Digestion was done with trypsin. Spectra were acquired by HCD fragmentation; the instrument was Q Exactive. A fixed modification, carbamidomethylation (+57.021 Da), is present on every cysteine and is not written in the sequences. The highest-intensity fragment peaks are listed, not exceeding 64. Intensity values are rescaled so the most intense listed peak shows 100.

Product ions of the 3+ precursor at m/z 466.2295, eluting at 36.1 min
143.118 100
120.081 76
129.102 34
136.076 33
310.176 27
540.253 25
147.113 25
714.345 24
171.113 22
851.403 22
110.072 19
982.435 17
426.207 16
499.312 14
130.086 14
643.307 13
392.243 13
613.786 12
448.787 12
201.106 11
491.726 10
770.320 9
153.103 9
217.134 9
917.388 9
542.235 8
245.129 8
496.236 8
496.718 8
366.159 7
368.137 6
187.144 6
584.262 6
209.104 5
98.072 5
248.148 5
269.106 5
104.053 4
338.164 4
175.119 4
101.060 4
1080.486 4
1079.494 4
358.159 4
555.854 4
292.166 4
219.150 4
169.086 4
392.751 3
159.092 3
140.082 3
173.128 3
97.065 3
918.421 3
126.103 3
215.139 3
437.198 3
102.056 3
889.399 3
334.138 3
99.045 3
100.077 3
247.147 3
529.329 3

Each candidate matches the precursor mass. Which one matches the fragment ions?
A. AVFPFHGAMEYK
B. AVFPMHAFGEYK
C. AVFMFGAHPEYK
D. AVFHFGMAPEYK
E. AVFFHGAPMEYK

Answer B: AVFPMHAFGEYK.

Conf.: almost certain, 99%
Ions assigned:
- immonium E, 102.056
- immonium M, 104.053
- immonium H, 110.072
- immonium F, 120.081
- y1-H2O, 129.102
- y1-NH3, 130.086
- immonium Y, 136.076
- a2, 143.118
- y1, 147.113
- b2-H2O, 153.103
- b2, 171.113
- internal-HA, 209.104
- internal-FP-CO, 217.134
- internal-FP, 245.129
- internal-MH, 269.106
- y2-H2O, 292.166
- y2, 310.176
- internal-FGE, 334.138
- internal-PMH, 366.159
- y7++, 426.207
- internal-PMHA, 437.198
- y8++, 491.726
- y4, 496.236
- y9++, 540.253
- internal-PMHAF, 584.262
- y10++, 613.786
- y5, 643.307
- y6, 714.345
- y7, 851.403
- y8, 982.435
- y9, 1079.494